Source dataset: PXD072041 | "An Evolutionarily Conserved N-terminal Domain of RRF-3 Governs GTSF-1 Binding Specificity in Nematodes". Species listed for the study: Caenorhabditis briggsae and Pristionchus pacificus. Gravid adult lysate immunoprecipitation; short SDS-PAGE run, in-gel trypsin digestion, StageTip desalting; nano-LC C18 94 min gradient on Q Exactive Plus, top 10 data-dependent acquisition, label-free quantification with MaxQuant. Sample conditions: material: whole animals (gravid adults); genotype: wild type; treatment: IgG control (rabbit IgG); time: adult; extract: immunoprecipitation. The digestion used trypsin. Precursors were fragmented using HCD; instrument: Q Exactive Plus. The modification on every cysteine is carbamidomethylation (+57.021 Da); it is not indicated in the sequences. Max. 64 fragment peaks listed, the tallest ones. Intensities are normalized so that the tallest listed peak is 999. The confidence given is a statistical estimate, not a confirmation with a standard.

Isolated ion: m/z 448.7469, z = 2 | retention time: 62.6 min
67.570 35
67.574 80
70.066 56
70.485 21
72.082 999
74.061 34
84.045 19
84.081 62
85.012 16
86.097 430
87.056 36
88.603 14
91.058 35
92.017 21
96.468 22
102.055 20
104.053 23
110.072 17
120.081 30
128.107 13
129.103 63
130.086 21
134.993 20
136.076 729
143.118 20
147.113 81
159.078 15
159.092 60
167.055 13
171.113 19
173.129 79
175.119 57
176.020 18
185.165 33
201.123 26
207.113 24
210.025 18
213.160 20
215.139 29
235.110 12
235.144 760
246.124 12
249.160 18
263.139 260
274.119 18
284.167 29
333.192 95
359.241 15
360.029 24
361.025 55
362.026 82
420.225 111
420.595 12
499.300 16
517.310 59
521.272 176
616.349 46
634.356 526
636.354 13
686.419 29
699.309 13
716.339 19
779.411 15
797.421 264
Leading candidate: VYLTSWK
Certainty: 99%
Modified residues: none; Chemical formula: C44H65N9O11; Theoretical neutral mass: 895.4804 Da; Matched intensity: 80%; Bond coverage: 6 of 6; Protein: Alkylglycerone-phosphate synthase (WBGene00092463, A0A2A6CE24); Position in protein: 347-353; Neutral mass: 895.479 Da
Annotated peaks:
mz,ion
72.08,Imm-V
235.14,a2
136.08,Imm-Y
634.36,y5
86.10,Imm-L/I
797.42,y6
263.14,b2
521.27,y4
420.23,y3
333.19,y2
147.11,y1
129.10,y1-H2O
84.08,Imm-K-NH3
159.09,Imm-W
616.35,y5-H2O
74.06,Imm-T
215.14,int(LT)
130.09,y1-NH3
274.12,int(SW)
779.41,y6-H2O
246.12,int(SW-CO)